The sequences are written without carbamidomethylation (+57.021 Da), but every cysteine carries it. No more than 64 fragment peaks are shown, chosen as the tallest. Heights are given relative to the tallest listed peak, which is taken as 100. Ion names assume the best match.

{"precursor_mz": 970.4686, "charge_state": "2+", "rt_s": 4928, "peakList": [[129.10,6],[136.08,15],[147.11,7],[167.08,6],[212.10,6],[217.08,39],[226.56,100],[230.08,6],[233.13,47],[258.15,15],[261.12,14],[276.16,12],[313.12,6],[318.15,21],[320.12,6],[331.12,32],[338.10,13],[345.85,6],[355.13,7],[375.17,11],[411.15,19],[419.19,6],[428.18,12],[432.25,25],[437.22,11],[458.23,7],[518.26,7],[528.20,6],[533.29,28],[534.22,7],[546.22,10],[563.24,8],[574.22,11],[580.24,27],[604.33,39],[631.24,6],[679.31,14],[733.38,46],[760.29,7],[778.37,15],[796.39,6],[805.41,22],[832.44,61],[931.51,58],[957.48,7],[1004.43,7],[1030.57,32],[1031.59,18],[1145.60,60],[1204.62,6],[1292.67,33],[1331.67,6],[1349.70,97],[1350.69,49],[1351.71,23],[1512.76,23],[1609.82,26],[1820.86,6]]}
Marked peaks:
y1-H2O+: 129.10
imm(Y): 136.08
y1+: 147.11
internal NP: 212.10
b2+: 217.08
internal PY-CO: 233.13
y2-H2O+: 258.15
internal PY: 261.12
y2+: 276.16
b3-H2O+: 313.12
internal PYG: 318.15
b3+: 331.12
internal NPY: 375.17
b4-NH3+: 411.15
internal GFDV: 419.19
b4+: 428.18
y4+: 432.25
y5+: 533.29
b5-NH3+: 574.22
internal PYGFD: 580.24
y6+: 604.33
b6-NH3+: 631.24
internal PYGFDV: 679.31
y7+: 733.38
y15++: 805.41
y8+: 832.44
y9+: 931.51
y10+: 1030.57
y11+: 1145.60
y12+: 1292.67
y13-H2O+: 1331.67
y13+: 1349.70
y14+: 1512.76
y15+: 1609.82
y17-H2O+: 1820.86
Possible identities:
* TDNPYGFDVVVEATGVEK: confident
PTMs: none
Elemental formula: C86H130N20O31
Precursor mass error: +0.8 ppm
Explained intensity: 73%
Bond coverage: 15 of 17
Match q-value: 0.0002
Source protein: GroES-like protein (FOMPIDRAFT_1025045, S8DWD0)
Residues: 230-247
Observed mass: 1938.923 Da
Order not fixed by the main ion series: T1-D2, G15-V16

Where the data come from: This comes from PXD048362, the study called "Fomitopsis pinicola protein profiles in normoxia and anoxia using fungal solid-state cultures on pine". This sample is of Fomitopsis pinicola origin. The proteins underwent trypsin digestion. The instrument was Orbitrap Exploris 480.